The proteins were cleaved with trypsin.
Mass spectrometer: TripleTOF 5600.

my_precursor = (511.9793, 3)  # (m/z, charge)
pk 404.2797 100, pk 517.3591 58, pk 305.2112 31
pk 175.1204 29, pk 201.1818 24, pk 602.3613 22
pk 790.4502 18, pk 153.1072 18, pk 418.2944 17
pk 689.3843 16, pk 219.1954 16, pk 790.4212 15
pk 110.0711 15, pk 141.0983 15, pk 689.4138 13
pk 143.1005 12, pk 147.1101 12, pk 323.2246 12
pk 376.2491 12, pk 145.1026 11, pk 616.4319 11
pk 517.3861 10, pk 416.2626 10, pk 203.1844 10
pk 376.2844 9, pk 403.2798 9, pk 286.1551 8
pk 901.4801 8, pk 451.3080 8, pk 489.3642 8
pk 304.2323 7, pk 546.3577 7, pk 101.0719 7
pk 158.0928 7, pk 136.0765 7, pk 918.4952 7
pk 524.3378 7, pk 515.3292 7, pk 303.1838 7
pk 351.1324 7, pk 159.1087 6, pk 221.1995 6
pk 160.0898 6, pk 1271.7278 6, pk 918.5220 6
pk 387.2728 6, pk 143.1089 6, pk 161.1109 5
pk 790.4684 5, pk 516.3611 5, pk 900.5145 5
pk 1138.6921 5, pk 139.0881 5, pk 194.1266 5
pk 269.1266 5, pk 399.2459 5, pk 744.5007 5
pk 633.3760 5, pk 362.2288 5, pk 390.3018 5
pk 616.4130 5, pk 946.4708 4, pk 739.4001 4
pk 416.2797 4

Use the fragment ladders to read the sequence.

In neutral form, the 3+ precursor at m/z 511.9793 has a mass of 1532.916 Da.

y ladder from the C-terminus, baseline water + proton = 19.018:
y1 175.1204: +156.1026 = R
y3 416.2626: +241.1422 = a gap consistent with L/I + Q
y4 515.3292: +99.0666 = V
y5 602.3613: +87.0321 = S
y6 689.3843: +87.0230 = S
y7 790.4502: +101.0659 = T
y8 918.4952: +128.0450 = Q
Final y -> MH+: 615.43 = an unread stretch

b series, reading in from the N-terminus, initial value a proton (1.007):
b1 404.2797: +403.2724 = V with the terminal +304.21
b2 517.3591: +113.0794 = L/I
b3 616.4319: +99.0728 = V
b4 744.5007: +128.0688 = Q

Sequence with mass gaps: [iTRAQ8plex]-VLVQTSSV<241.1422>R. Any L could be I.

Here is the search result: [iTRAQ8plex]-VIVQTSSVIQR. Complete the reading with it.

- IQ: calculated 241.143, observed 241.1422
Peptide mass: 1532.919 Da (calculated).

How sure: 0.99
Explained peaks:
m/z 101.0719: immonium Q
m/z 158.0928: y1-NH3+
m/z 175.1204: y1+
m/z 286.1551: y2-NH3+
m/z 305.2112: cleaved tag
m/z 376.2844: a1+
m/z 404.2797: b1+
m/z 416.2626: y3+
m/z 489.3642: a2+
m/z 515.3292: y4+
m/z 517.3591: b2+
m/z 602.3613: y5+
m/z 616.4319: b3+
m/z 689.3843: y6+
m/z 744.5007: b4+
m/z 790.4502: y7+
m/z 901.4801: y8-NH3+
m/z 918.4952: y8+